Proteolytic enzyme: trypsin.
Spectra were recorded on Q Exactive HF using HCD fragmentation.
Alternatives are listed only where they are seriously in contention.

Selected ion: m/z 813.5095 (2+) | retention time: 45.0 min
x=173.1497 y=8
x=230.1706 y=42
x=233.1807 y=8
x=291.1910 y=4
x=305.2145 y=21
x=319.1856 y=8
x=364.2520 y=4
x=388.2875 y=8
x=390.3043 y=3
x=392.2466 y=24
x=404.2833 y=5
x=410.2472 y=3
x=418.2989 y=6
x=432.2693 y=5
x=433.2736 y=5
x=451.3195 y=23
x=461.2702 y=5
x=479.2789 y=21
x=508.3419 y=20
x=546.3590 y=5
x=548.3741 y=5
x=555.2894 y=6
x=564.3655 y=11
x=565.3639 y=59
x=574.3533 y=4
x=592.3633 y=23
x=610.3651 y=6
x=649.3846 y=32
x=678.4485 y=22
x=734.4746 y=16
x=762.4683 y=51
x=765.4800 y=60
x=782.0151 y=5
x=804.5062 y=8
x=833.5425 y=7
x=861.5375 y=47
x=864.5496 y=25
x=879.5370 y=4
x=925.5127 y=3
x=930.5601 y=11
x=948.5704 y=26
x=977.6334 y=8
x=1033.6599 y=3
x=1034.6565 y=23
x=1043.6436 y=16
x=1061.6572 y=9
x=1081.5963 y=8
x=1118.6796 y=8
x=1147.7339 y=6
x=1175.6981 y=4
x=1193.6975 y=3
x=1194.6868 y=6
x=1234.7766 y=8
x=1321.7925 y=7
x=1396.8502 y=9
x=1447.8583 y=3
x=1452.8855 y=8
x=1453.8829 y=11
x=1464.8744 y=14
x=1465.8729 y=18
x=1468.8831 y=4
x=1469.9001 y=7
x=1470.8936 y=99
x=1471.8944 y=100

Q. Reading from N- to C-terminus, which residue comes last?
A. The residue is lysine (K).

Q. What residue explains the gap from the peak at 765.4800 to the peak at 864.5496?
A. The distance between the peaks is 99.0696, which fits the residue mass of valine (V), 99.0684.

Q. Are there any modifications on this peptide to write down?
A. Modified: yes (a TMTpro tag on the N-terminus and a TMTpro tag on K11).

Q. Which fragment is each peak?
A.
y_1 +K[TMTpro]: 451.3195
y_2 +G: 508.3419
y_3 +G: 565.3639
y_4 +L: 678.4485
y_5 +S: 765.4800
y_6 +V: 864.5496
y_7 +L: 977.6334
y_8 +G: 1034.6565
y_9 +L: 1147.7339
y_10 +S: 1234.7766
b_1 +[TMTpro]-S: 392.2466
b_2 +S: 479.2789
b_3 +L: 592.3633
b_4 +G: 649.3846
b_5 +L: 762.4683
b_6 +V: 861.5375
b_7 +S: 948.5704
b_8 +L: 1061.6572
b_9 +G: 1118.6796
b_10 +G: 1175.6981
b_2-H2O: 461.2702
b_3-H2O: 574.3533
b_7-H2O: 930.5601
b_8-H2O: 1043.6436
a_1: 364.2520
a_3: 564.3655
a_5: 734.4746
a_6: 833.5425
a_8: 1033.6599
precursor-H2O 2+: 804.5062
cleaved tag: 305.2145

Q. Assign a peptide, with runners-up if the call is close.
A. [TMTpro]-SSLGLVSLGGK[TMTpro] (confidence 99%)

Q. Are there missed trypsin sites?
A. No, none.

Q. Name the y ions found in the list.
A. y1, y2, y3, y4, y5, y6, y7, y8, y9 and y10.